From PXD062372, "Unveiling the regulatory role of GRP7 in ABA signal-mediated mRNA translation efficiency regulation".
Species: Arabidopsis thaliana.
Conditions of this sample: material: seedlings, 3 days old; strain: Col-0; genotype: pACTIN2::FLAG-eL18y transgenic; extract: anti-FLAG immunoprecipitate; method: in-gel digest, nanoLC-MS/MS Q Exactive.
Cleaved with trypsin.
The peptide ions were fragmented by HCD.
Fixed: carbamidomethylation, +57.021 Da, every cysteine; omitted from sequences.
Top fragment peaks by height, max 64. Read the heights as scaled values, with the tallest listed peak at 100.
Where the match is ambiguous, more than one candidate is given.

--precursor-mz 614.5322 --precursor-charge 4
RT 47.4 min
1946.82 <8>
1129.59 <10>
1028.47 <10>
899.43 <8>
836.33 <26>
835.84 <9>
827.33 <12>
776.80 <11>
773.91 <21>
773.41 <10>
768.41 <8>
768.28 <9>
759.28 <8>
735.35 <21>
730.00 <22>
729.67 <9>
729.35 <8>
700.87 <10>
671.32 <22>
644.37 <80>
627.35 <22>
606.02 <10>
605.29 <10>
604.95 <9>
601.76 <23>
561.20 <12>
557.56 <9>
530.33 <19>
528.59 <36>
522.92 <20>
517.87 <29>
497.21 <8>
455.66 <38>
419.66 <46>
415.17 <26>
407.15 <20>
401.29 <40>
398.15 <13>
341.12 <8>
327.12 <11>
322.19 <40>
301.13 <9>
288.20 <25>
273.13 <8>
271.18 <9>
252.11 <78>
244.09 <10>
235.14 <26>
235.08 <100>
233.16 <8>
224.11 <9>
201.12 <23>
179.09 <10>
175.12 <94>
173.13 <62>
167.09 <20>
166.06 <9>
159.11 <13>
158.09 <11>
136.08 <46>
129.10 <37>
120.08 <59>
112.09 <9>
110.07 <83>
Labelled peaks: 175.12 is y1 +R | 288.20 is y2 +I | 401.29 is y3 +L | 530.33 is y4 +E | 644.37 is y5 +N | 773.41 is y13^2 | 735.35 is y19^3 | 252.11 is b2 +NH | 415.17 is b3 +Y | 341.12 is b5^2 +VE(+37.95) | 398.15 is b7^2 +GG | 455.66 is b8^2 +D | 517.87 is b14^3 | 158.09 is y1-NH3 | 271.18 is y2-NH3 | 627.35 is y5-NH3 | 1129.59 is y9-H2O | 700.87 is y11-NH3^2 | 235.08 is b2-NH3 | 497.21 is b4-NH3 | 224.11 is a2 | 244.09 is internal EN | 273.13 is internal HY-CO | 301.13 is internal HY | 110.07 is Imm-H | 112.09 is Imm-R-NH3 | 120.08 is Imm-F | 136.08 is Imm-Y
Peptide call: NHYVEGGDAGNRENFINELIR plus a calcium ion in place of two protons (+37.947 Da), site not determined (90%)
Protein match: Large ribosomal subunit protein uL30y (RPL7B, P60040)